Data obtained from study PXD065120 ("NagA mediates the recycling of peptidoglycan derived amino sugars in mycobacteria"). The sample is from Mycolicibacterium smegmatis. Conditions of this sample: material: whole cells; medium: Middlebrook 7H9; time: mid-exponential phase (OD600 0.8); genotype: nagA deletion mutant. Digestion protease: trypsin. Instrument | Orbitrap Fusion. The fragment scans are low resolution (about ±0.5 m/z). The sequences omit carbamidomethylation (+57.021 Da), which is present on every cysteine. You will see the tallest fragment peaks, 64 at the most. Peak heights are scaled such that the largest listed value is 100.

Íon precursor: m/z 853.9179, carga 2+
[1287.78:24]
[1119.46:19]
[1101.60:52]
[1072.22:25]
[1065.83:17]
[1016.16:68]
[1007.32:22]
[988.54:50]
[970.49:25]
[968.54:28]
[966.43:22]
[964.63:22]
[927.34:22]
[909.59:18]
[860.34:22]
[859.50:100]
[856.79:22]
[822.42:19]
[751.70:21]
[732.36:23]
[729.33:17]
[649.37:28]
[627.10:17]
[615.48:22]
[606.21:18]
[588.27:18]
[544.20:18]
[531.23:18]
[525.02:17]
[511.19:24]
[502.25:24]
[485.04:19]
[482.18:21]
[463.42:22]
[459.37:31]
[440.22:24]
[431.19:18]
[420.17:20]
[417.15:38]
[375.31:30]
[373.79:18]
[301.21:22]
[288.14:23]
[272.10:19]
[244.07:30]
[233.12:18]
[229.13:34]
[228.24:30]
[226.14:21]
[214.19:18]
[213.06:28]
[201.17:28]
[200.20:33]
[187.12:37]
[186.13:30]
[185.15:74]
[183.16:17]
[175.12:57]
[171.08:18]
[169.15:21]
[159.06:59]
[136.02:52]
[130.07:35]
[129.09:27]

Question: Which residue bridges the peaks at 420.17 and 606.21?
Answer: That is a gap of 186.04, so it matches tryptophan (W) (residue mass 186.08).

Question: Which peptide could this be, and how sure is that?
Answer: FGNTWLEPLWNSSR
Est. probability: 0.99

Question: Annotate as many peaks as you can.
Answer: 859.50 y7, 159.06 imm(W), 175.12 y1, 1101.60 y9, 988.54 y8, 187.12 b2-H2O, 649.37 y5, 970.49 y8-H2O, 1287.78 y10, 860.34 y7 13C, 301.21 b3-H2O, 420.17 b4, 588.27 b5-H2O, 606.21 b5

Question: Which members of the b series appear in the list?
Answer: b4 and b5.

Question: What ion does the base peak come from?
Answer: The annotation at m/z 859.50 is y7, which stands for the last 7 residues (PLWNSSR), charge 1+.

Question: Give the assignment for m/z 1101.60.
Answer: Peak at m/z 1101.60, assigned y9: the last 9 residues (LEPLWNSSR), charge 1+.

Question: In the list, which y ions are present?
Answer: y1, y5, y7, y8, y9 and y10.